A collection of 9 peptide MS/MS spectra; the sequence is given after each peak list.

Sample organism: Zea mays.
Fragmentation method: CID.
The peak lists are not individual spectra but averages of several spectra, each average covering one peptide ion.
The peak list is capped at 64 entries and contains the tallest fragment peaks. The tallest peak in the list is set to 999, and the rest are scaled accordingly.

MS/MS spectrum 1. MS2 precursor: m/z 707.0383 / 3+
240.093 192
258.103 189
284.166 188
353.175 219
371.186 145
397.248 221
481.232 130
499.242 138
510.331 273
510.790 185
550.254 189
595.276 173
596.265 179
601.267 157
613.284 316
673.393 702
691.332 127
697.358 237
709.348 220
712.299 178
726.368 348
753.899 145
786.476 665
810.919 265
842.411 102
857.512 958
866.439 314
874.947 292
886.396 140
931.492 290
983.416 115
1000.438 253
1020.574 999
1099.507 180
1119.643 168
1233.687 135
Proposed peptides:
1. EQLQNLC[Carbamidomethyl]NVYALYILHK | 0.99
Fragment annotation:
240.093 192 b2-H2O+
258.103 189 b2+
284.166 188 y2+
353.175 219 b3-H2O+
371.186 145 b3+
397.248 221 y3+
481.232 130 b4-H2O+
499.242 138 b4+
510.331 273 y4+
510.790 185 y8++
550.254 189 ?
595.276 173 b5-H2O+
596.265 179 b5-NH3+
601.267 157 ?
613.284 316 b5+
673.393 702 y5+
691.332 127 ?
697.358 237 y11++
709.348 220 b6-NH3+
712.299 178 ?
726.368 348 b6+
753.899 145 y12++
786.476 665 y6+
810.919 265 y13++
842.411 102 ?
857.512 958 y7+
866.439 314 y14-NH3++
874.947 292 y14++
886.396 140 b7+
931.492 290 y15++
983.416 115 b8-NH3+
1000.438 253 b8+
1020.574 999 y8+
1099.507 180 b9+
1119.643 168 y9+
1233.687 135 y10+

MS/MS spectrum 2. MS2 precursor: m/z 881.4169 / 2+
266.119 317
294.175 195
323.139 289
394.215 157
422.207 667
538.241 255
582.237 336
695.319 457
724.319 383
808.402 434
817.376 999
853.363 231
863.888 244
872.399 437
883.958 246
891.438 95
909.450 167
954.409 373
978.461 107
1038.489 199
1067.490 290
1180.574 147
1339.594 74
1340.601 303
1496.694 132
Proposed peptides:
1. GAHGVC[Carbamidomethyl]ILTEWDEFK | 0.99
Fragment annotation:
266.119 317 b3+
294.175 195 y2+
323.139 289 b4+
394.215 157 a5+
422.207 667 b5+
538.241 255 y4+
582.237 336 b6+
695.319 457 b7+
724.319 383 y5+
808.402 434 b8+
817.376 999 y13++
853.363 231 y6+
863.888 244 ?
872.399 437 precursor-H2O++
883.958 246 ?
891.438 95 b9-H2O+
909.450 167 b9+
954.409 373 y7+
978.461 107 ?
1038.489 199 b10+
1067.490 290 y8+
1180.574 147 y9+
1339.594 74 b12+
1340.601 303 y10+
1496.694 132 y12+

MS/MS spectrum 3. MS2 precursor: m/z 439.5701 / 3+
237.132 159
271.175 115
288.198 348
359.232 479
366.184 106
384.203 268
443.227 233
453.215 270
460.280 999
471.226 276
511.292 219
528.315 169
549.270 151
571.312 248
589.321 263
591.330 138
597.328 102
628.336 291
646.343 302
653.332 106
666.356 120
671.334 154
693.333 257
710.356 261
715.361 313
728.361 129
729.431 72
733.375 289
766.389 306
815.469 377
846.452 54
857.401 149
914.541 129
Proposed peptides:
1. FVHSLSGETALR | 0.99
Fragment annotation:
237.132 159 int VH
271.175 115 y2-NH3+
288.198 348 y2+
359.232 479 y3+
366.184 106 b3-H2O+
384.203 268 ?
443.227 233 a4+
453.215 270 b4-H2O+
460.280 999 y4+
471.226 276 b4+
511.292 219 ?
528.315 169 ?
549.270 151 ?
571.312 248 y5-H2O+
589.321 263 y5+
591.330 138 ?
597.328 102 ?
628.336 291 y6-H2O+
646.343 302 y6+
653.332 106 b6-H2O+
666.356 120 ?
671.334 154 b6+
693.333 257 ?
710.356 261 b7-H2O+
715.361 313 y7-H2O+
728.361 129 b7+
729.431 72 ?
733.375 289 y7+
766.389 306 ?
815.469 377 ?
846.452 54 y8+
857.401 149 b8+
914.541 129 ?

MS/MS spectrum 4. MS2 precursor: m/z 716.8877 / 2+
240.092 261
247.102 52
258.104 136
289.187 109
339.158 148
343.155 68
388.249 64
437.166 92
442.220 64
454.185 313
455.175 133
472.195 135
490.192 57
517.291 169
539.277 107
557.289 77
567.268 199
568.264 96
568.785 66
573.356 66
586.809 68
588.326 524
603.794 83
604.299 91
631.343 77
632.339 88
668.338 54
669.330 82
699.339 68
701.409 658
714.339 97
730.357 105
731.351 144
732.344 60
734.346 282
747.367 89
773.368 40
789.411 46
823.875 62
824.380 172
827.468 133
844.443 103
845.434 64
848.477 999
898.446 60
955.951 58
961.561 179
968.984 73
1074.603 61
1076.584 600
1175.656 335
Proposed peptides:
1. EQVDLFLAEVAAK | 0.99
Fragment annotation:
240.092 261 b2-H2O+
247.102 52 ?
258.104 136 b2+
289.187 109 y3+
339.158 148 b3-H2O+
343.155 68 int QVD
388.249 64 y4+
437.166 92 ?
442.220 64 ?
454.185 313 b4-H2O+
455.175 133 b4-NH3+
472.195 135 b4+
490.192 57 ?
517.291 169 y5+
539.277 107 ?
557.289 77 ?
567.268 199 b5-H2O+
568.264 96 b5-NH3+
568.785 66 ?
573.356 66 ?
586.809 68 ?
588.326 524 y6+
603.794 83 ?
604.299 91 ?
631.343 77 ?
632.339 88 ?
668.338 54 ?
669.330 82 ?
699.339 68 ?
701.409 658 y7+
714.339 97 b6-H2O+
730.357 105 ?
731.351 144 ?
732.344 60 b6+
734.346 282 ?
747.367 89 ?
773.368 40 ?
789.411 46 ?
823.875 62 ?
824.380 172 ?
827.468 133 ?
844.443 103 ?
845.434 64 b7+
848.477 999 y8+
898.446 60 b8-H2O+
955.951 58 ?
961.561 179 y9+
968.984 73 ?
1074.603 61 ?
1076.584 600 y10+
1175.656 335 y11+

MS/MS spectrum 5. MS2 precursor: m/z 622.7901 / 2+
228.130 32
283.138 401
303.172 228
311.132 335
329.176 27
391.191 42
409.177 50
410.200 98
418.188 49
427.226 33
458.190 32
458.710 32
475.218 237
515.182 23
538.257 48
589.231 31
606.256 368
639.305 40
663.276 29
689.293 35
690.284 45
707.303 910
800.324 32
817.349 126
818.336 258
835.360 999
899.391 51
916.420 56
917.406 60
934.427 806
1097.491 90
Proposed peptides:
1. FYVQTMGDQR | 0.99
Fragment annotation:
228.130 32 int VQ
283.138 401 a2+
303.172 228 y2+
311.132 335 b2+
329.176 27 int VQT
391.191 42 int YVQ
409.177 50 y7-H2O++
410.200 98 b3+
418.188 49 ?
427.226 33 ?
458.190 32 y4-NH3+
458.710 32 y8-H2O++
475.218 237 y4+
515.182 23 ?
538.257 48 b4+
589.231 31 y5-NH3+
606.256 368 y5+
639.305 40 b5+
663.276 29 ?
689.293 35 y6-H2O+
690.284 45 y6-NH3+
707.303 910 y6+
800.324 32 ?
817.349 126 y7-H2O+
818.336 258 y7-NH3+
835.360 999 y7+
899.391 51 ?
916.420 56 y8-H2O+
917.406 60 y8-NH3+
934.427 806 y8+
1097.491 90 y9+

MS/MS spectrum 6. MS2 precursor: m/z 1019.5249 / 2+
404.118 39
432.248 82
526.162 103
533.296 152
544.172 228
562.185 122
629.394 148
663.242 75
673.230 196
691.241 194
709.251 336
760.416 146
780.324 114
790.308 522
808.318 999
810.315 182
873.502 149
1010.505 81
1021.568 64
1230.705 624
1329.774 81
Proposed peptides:
1. EGGC[Carbamidomethyl]GTFVPLFLNLTASVR | 0.90
Fragment annotation:
404.118 39 b4+
432.248 82 y4+
526.162 103 ?
533.296 152 y5+
544.172 228 b6-H2O+
562.185 122 b6+
629.394 148 ?
663.242 75 ?
673.230 196 ?
691.241 194 b7-H2O+
709.251 336 b7+
760.416 146 y7+
780.324 114 a8+
790.308 522 b8-H2O+
808.318 999 b8+
810.315 182 ?
873.502 149 y8+
1010.505 81 precursor-H2O++
1021.568 64 ?
1230.705 624 y11+
1329.774 81 y12+

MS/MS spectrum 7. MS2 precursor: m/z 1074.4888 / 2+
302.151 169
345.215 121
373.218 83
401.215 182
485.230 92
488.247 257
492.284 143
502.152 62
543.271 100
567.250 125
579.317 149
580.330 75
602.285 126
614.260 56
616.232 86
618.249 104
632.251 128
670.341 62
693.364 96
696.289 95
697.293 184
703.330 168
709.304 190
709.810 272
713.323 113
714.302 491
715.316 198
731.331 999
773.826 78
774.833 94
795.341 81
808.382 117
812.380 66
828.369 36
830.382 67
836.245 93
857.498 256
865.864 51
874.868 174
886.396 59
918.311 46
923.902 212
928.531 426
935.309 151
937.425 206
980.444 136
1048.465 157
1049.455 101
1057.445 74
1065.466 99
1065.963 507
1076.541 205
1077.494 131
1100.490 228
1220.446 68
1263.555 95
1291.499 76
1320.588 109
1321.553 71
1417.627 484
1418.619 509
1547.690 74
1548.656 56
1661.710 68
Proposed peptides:
1. GMIVSNEPGYYEDNSFGIR | 0.99
Fragment annotation:
302.151 169 b3+
345.215 121 y3+
373.218 83 a4+
401.215 182 b4+
485.230 92 ?
488.247 257 b5+
492.284 143 y4+
502.152 62 ?
543.271 100 ?
567.250 125 ?
579.317 149 y5+
580.330 75 y5+ 13C
602.285 126 b6+
614.260 56 ?
616.232 86 ?
618.249 104 ?
632.251 128 ?
670.341 62 ?
693.364 96 y6+
696.289 95 ?
697.293 184 ?
703.330 168 a7+
709.304 190 y12++
709.810 272 y12++ 13C
713.323 113 b7-H2O+
714.302 491 b7-NH3+
715.316 198 b7-NH3+ 13C
731.331 999 b7+
773.826 78 y13++
774.833 94 ?
795.341 81 ?
808.382 117 y7+
812.380 66 ?
828.369 36 b8+
830.382 67 ?
836.245 93 ?
857.498 256 ?
865.864 51 y15-NH3++
874.868 174 ?
886.396 59 ?
918.311 46 ?
923.902 212 y16++
928.531 426 ?
935.309 151 ?
937.425 206 y8+
980.444 136 y17++
1048.465 157 b10+
1049.455 101 b10+ 13C
1057.445 74 ?
1065.466 99 precursor-H2O++
1065.963 507 precursor-NH3++
1076.541 205 ?
1077.494 131 ?
1100.490 228 y9+
1220.446 68 ?
1263.555 95 y10+
1291.499 76 ?
1320.588 109 y11+
1321.553 71 ?
1417.627 484 y12+
1418.619 509 y12+ 13C
1547.690 74 ?
1548.656 56 ?
1661.710 68 ?

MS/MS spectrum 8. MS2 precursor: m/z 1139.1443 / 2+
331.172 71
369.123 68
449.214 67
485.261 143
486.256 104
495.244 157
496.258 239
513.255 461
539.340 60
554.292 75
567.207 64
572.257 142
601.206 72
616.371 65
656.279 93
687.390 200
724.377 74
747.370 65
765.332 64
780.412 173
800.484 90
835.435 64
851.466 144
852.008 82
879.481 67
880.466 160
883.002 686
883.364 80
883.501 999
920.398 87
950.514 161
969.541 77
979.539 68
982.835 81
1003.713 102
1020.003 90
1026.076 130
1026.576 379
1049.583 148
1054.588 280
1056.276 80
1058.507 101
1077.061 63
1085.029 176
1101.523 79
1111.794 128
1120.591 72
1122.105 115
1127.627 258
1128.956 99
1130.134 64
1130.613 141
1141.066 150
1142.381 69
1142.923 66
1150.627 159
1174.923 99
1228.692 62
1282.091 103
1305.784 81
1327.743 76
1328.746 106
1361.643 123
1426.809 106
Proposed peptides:
1. GIGN[Deamidated]GIPIGAVVTTPEIAQVLTR | 0.90
Fragment annotation:
331.172 71 ?
369.123 68 ?
449.214 67 ?
485.261 143 a6+
486.256 104 ?
495.244 157 b6-H2O+
496.258 239 ?
513.255 461 b6+
539.340 60 ?
554.292 75 ?
567.207 64 ?
572.257 142 ?
601.206 72 ?
616.371 65 y5+
656.279 93 ?
687.390 200 y6+
724.377 74 ?
747.370 65 ?
765.332 64 ?
780.412 173 b9+
800.484 90 y7+
835.435 64 ?
851.466 144 b10+
852.008 82 ?
879.481 67 ?
880.466 160 ?
883.002 686 y17++
883.364 80 ?
883.501 999 y17++ 13C
920.398 87 ?
950.514 161 b11+
969.541 77 ?
979.539 68 ?
982.835 81 ?
1003.713 102 ?
1020.003 90 ?
1026.076 130 ?
1026.576 379 y9+
1049.583 148 b12+
1054.588 280 ?
1056.276 80 ?
1058.507 101 ?
1077.061 63 ?
1085.029 176 ?
1101.523 79 ?
1111.794 128 ?
1120.591 72 ?
1122.105 115 ?
1127.627 258 y10+
1128.956 99 ?
1130.134 64 precursor-H2O++
1130.613 141 precursor-NH3++
1141.066 150 ?
1142.381 69 ?
1142.923 66 ?
1150.627 159 b13+
1174.923 99 ?
1228.692 62 y11+
1282.091 103 ?
1305.784 81 ?
1327.743 76 y12+
1328.746 106 y12+ 13C
1361.643 123 ?
1426.809 106 y13+

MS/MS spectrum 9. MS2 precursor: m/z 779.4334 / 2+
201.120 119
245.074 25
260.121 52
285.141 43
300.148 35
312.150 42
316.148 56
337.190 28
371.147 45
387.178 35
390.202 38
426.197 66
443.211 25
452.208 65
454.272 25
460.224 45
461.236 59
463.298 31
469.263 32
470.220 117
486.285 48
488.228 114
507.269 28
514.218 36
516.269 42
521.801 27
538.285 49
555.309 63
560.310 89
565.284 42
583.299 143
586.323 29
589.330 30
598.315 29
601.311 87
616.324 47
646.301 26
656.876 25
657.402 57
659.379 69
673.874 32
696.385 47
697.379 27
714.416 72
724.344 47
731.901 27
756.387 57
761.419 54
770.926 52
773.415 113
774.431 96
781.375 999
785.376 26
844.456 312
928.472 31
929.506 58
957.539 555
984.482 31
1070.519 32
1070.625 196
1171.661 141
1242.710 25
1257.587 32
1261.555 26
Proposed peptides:
1. EVSATILANVVASGAR | 0.99
Fragment annotation:
201.120 119 a2+
245.074 25 ?
260.121 52 int SAT
285.141 43 ?
300.148 35 ?
312.150 42 ?
316.148 56 b3+
337.190 28 ?
371.147 45 ?
387.178 35 b4+
390.202 38 y4+
426.197 66 ?
443.211 25 ?
452.208 65 ?
454.272 25 ?
460.224 45 ?
461.236 59 y5+
463.298 31 ?
469.263 32 ?
470.220 117 b5-H2O+
486.285 48 ?
488.228 114 b5+
507.269 28 ?
514.218 36 ?
516.269 42 ?
521.801 27 ?
538.285 49 ?
555.309 63 ?
560.310 89 y6+
565.284 42 ?
583.299 143 b6-H2O+
586.323 29 y12++
589.330 30 ?
598.315 29 ?
601.311 87 b6+
616.324 47 ?
646.301 26 ?
656.876 25 y14-NH3++
657.402 57 ?
659.379 69 y7+
673.874 32 ?
696.385 47 b7-H2O+
697.379 27 b7-H2O+ 13C
714.416 72 b7+
724.344 47 ?
731.901 27 ?
756.387 57 y8-NH3+
761.419 54 ?
770.926 52 precursor-NH3++
773.415 113 y8+
774.431 96 y8+ 13C
781.375 999 ?
785.376 26 ?
844.456 312 y9+
928.472 31 ?
929.506 58 ?
957.539 555 y10+
984.482 31 ?
1070.519 32 ?
1070.625 196 y11+
1171.661 141 y12+
1242.710 25 y13+
1257.587 32 ?
1261.555 26 ?